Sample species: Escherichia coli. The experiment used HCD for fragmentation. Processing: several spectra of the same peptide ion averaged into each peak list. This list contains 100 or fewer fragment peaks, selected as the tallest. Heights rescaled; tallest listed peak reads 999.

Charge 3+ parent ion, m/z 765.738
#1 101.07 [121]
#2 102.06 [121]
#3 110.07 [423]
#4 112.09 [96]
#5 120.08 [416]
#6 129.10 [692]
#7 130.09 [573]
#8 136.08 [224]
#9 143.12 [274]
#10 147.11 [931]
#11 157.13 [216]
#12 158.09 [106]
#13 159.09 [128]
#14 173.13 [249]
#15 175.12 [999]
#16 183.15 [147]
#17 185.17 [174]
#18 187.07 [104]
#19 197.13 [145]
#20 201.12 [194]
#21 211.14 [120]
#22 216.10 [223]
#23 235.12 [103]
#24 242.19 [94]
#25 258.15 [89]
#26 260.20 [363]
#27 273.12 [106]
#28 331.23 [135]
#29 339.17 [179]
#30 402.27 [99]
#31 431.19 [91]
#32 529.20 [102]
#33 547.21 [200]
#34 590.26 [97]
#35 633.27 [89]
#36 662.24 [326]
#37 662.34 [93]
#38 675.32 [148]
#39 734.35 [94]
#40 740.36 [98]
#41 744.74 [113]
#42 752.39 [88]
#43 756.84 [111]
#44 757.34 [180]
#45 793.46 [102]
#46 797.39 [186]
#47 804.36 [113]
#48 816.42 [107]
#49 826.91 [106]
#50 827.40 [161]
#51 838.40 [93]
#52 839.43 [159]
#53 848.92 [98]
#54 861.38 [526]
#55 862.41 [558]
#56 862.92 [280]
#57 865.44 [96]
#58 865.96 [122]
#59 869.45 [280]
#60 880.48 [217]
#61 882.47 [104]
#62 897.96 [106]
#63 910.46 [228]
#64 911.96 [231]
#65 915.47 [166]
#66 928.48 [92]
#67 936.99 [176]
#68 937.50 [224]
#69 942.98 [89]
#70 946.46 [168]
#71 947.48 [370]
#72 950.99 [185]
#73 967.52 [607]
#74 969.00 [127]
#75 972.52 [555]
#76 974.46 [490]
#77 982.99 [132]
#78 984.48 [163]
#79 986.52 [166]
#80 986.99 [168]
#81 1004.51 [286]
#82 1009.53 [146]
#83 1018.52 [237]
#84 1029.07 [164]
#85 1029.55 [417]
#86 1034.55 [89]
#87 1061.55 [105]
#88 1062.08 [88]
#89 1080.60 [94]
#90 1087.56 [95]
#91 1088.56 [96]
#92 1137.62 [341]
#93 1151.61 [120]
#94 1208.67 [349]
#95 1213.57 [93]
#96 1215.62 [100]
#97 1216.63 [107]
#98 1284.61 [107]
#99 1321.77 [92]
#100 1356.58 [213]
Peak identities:
y9: 793.46
y10: 880.48
y11: 967.52
y12: 1080.60
y13: 1137.62
y14: 1208.67
y15: 1321.77
b5: 675.32
b6: 804.36
b7: 861.38
b7^2+: 431.19
b8: 974.46
b9: 1087.56
b11: 1215.62
y21-H2O^2+: 1004.51
y22-NH3^2+: 1061.55
b6-CH4SO: 740.36
b7-CH4SO: 797.39
b8-CH4SO: 910.46
b11-CH4SO: 1151.61
a8: 946.46
immonium E: 102.06
immonium R-NH3: 112.09
b9 iso1: 1088.56
b11 iso1: 1216.63
Candidates, best first:
#1 RLM[Oxidation]EEEGILAGISSGAAVAAALK and a sodium ion in place of a proton (+21.982 Da), position not fixed by the fragments	fairly high
Protein match: Cysteine synthase A (cysK, P0ABK5); Location: 261-283; Protein's organism: Escherichia coli